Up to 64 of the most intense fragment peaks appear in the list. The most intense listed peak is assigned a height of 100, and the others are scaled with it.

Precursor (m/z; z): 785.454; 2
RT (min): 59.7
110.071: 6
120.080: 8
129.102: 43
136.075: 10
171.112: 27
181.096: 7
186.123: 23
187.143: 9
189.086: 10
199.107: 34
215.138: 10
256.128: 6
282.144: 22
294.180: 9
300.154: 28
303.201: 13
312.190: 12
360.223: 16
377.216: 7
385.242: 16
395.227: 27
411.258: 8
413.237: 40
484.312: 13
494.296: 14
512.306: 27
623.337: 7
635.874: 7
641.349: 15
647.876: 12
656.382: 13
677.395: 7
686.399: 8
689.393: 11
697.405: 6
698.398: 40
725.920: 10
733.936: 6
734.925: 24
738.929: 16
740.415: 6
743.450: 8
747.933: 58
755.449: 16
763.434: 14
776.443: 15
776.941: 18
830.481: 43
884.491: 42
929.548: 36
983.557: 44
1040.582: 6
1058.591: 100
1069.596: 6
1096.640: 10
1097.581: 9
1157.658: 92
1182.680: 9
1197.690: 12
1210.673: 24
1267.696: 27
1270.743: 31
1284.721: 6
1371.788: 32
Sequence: TPTLVEVSRNLGKVG (high, 99%)
Theoretical neutral mass: 1568.8886 Da
Matched intensity: 82%
Bond coverage: 14 of 14
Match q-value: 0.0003
Protein: Albumin (ALB, P02768)
Location: 444-458
Taxon: Homo sapiens
Residues whose order the peaks leave open: none
Peaks accounted for: 303.20 y3 | 360.22 y4 | 743.45 y7 | 830.48 y8 | 929.55 y9 | 1058.59 y10 | 1157.66 y11 | 1270.74 y12 | 635.87 y12^2+ | 1371.79 y13 | 686.40 y13^2+ | 734.93 y14^2+ | 199.11 b2 | 300.15 b3 | 413.24 b4 | 512.31 b5 | 641.35 b6 | 740.42 b7 | 983.56 b9 | 1097.58 b10 | 1210.67 b11 | 1267.70 b12 | 698.40 b13^2+ | 747.93 b14^2+ | 1040.58 y10-H2O | 677.40 y13-H2O^2+ | 725.92 y14-H2O^2+ | 181.10 b2-H2O | 282.14 b3-H2O | 395.23 b4-H2O | 494.30 b5-H2O | 623.34 b6-H2O | 689.39 b13-H2O^2+ | 738.93 b14-H2O^2+ | 171.11 a2 | 385.24 a4 | 484.31 a5 | 1069.60 a10 | 1182.68 a11 | 776.44 prec-H2O^2+ | 776.94 prec-NH3^2+ | 186.12 GK internal | 187.14 TL-CO internal | 215.14 TL internal | 294.18 PTL-H2O internal | 312.19 PTL internal | 411.26 PTLV internal

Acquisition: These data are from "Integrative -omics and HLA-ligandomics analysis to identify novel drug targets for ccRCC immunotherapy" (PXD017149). Source organism: Homo sapiens. The sample: material: tumor tissue; clinical group: clear cell renal cell carcinoma; extract: HLA class II peptides (Tü39 and L243 immunoprecipitation). Peptides analyzed as is, no protease digest. The instrument in this experiment was LTQ Orbitrap; ions were fragmented by HCD.